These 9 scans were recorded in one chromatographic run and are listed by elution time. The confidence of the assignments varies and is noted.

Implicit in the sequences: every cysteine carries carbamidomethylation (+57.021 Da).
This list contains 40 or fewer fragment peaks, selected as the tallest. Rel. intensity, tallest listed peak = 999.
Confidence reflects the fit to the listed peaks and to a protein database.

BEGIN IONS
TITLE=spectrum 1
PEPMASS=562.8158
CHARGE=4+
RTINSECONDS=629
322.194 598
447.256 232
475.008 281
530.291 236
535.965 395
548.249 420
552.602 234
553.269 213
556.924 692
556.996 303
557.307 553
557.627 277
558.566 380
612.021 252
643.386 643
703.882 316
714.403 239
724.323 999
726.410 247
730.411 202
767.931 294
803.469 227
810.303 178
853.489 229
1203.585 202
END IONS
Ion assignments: 643.386 y6, 322.194 y6 2+, 535.965 b17 3+, 558.566 precursor-NH3 4+, 703.882 b15 2+, 767.931 b16 2+, 726.410 y22 3+, 714.403 y7, 447.256 y4
Proposed peptide: AGDTAKPAAAARPVEKAPVQTAK (about even)

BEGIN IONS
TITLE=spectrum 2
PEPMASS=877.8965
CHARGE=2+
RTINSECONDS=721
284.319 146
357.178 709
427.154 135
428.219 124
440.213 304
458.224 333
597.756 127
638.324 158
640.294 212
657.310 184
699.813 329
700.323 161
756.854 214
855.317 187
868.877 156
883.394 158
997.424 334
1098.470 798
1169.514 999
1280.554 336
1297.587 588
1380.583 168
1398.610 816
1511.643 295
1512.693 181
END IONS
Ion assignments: 1169.514 y11, 1398.610 y13, 1098.470 y10, 357.178 b3, 1297.587 y12, 1280.554 y12-NH3, 997.424 y9, 458.224 b4, 699.813 y13 2+, 440.213 b4-H2O, 1511.643 b14, 640.294 b6-NH3, 657.310 b6, 1380.583 y13-H2O, 638.324 y6, 868.877 precursor-H2O 2+
Proposed peptide: DQLTQATDEDEAGHPK (highly likely)
Calculated monoisotopic mass: 1753.7755 Da | Error: +1.7 ppm | Species: Myxococcus xanthus

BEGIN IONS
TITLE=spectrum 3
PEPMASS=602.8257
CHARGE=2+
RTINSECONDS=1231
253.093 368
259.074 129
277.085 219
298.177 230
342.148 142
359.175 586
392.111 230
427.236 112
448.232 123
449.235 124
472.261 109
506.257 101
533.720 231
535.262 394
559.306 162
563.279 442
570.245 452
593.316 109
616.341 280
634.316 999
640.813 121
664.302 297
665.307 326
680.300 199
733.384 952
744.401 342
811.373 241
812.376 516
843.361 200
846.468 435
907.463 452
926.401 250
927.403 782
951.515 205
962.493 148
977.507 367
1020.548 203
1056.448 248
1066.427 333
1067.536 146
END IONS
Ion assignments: 634.316 y8, 733.384 y9, 359.175 b3, 563.279 y7, 846.468 y10, 977.507 y11, 342.148 b3-NH3, 449.235 y5, 472.261 b4, 506.257 y6
Proposed peptide: LNMLVAGGTGSGK (highly likely)
Calculated monoisotopic mass: 1203.6282 Da | Error: +7.2 ppm | Species: Myxococcus xanthus
Another precursor seems to contribute: M[Oxidation]EDFESSWR (2+, m/z 601.74): 277.085 b2, 392.111 b3, 448.232 y3, 535.262 y4, 664.302 y5, 811.373 y6, 926.401 y7

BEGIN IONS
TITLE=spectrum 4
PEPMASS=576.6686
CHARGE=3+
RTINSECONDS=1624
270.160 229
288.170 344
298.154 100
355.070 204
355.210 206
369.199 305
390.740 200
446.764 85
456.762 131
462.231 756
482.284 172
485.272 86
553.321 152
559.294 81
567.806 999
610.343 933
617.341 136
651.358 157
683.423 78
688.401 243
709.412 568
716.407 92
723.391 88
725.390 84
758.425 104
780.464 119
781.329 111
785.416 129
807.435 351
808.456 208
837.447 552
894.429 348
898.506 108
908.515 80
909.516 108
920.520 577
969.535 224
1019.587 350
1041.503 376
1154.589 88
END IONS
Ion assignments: 610.343 y6, 920.520 b9, 709.412 y7, 807.435 b8, 1019.587 b10, 369.199 y3, 355.210 y7 2+, 482.284 y4, 651.358 y13 2+, 553.321 y5, 758.425 y15 2+
Proposed peptide: LVTLHAGDIVVGALGHR (almost certain)
Calculated monoisotopic mass: 1726.9842 Da | Error: -0.2 ppm | Species: Myxococcus xanthus

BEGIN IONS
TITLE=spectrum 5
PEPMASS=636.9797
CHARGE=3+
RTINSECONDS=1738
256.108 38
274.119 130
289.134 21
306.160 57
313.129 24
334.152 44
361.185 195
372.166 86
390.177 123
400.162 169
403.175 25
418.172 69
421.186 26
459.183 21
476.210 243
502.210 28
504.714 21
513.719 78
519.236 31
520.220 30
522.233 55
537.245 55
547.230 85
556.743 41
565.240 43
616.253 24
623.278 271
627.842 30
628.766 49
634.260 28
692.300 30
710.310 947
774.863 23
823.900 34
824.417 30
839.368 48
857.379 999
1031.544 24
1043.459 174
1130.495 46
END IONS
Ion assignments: 306.160 y2, 537.245 y9-NH3 2+, 823.900 y15 2+, 289.134 y2-NH3
Proposed peptide: VYVDGTLAHDFTNIGMR (about even)

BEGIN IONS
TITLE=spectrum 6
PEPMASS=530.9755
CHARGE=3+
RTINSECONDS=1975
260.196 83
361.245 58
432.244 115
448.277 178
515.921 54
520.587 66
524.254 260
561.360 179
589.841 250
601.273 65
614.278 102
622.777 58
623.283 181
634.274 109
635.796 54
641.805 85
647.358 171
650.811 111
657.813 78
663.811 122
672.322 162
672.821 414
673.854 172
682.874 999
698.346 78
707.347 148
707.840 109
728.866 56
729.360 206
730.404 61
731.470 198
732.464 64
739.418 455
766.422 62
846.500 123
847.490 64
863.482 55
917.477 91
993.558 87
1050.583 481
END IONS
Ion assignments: 682.874 y13 2+, 1050.583 y10, 739.418 y14 2+, 589.841 y11 2+, 731.470 y7, 561.360 y5, 448.277 y4, 647.358 y12 2+, 846.500 y8, 917.477 b9, 993.558 y9, 260.196 y2, 730.404 y14-H2O 2+, 361.245 y3
Proposed peptide: LLADKGFDGLLSTLK (almost certain)
Calculated monoisotopic mass: 1589.9029 Da | Error: +1.1 ppm | Species: Myxococcus xanthus

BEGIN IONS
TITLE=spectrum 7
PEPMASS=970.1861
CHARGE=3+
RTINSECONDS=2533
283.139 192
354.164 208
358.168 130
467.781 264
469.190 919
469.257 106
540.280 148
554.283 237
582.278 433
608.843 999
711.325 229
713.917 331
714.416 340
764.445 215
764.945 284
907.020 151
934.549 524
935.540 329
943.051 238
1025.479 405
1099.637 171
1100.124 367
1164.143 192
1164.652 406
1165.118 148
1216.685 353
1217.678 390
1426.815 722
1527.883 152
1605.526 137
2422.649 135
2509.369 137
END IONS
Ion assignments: 608.843 y13 2+, 469.190 b4, 1426.815 y15, 934.549 y10, 582.278 b5, 1164.652 y24 2+ M+1, 1025.479 b9, 1217.678 y13 M+1, 1216.685 y13, 714.416 y15 2+ M+1, 713.917 y15 2+, 764.945 y16 2+ M+1, 467.781 y10 2+, 554.283 a5, 711.325 b6, 764.445 y16 2+, 354.164 b3, 283.139 internal PGQ, 1164.143 y24 2+, 1099.637 y23 2+, 1527.883 y16, 907.020 y19 2+
Proposed peptide: [Gln->pyro-Glu]-QLEDLESNLATALTPLPGQPGAAGILAHK (highly likely)
Calculated monoisotopic mass: 2907.5342 Da | Error: +0.8 ppm | Species: Myxococcus xanthus

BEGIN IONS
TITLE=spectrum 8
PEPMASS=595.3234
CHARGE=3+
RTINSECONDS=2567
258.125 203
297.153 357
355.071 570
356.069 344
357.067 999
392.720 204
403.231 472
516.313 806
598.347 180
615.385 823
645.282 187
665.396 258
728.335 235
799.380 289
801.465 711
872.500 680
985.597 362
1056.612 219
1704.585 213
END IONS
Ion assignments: 615.385 y6, 516.313 y5, 801.465 y7, 872.500 y8, 403.231 y4, 985.597 y9, 799.380 b8, 728.335 b7, 1056.612 y10, 392.720 y7-NH3 2+, 258.125 internal AW
Proposed peptide: GCTPAQLALAWVLAQGK (highly likely)
Calculated monoisotopic mass: 1782.9451 Da | Error: +1.8 ppm | Species: Myxococcus xanthus

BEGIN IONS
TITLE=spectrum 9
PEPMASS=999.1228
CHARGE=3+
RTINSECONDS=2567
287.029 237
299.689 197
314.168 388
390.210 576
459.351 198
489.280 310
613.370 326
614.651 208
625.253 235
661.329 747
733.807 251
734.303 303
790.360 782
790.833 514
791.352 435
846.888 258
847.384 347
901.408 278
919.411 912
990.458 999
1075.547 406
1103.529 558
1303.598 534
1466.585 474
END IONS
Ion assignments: 990.458 y10, 919.411 y9, 790.360 y8, 661.329 y7, 390.210 y4, 1103.529 y11, 1303.598 y13, 1466.585 b14, 489.280 y5, 901.408 y9-H2O
Proposed peptide: QAAEDADSLDSYAEIIAELAEEGDVGSAR (highly likely)
Calculated monoisotopic mass: 2994.3578 Da | Error: -3.7 ppm | Species: Myxococcus xanthus

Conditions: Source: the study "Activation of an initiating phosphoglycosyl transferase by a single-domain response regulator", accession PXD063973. Origin (species): Myxococcus xanthus DK 1622. Cells grown exponentially in 1% CTT broth; whole-cell SLS lysis, trypsin digest and DIA, or biotin labelling, streptavidin pull-down and on-bead digest with DDA; nanoLC C18, Orbitrap Exploris 480, HCD. Sample conditions: strain: DK1622 background; material: cells. The proteins underwent trypsin digestion. The mass spectrometer used was Orbitrap Exploris 480, with HCD as the fragmentation method.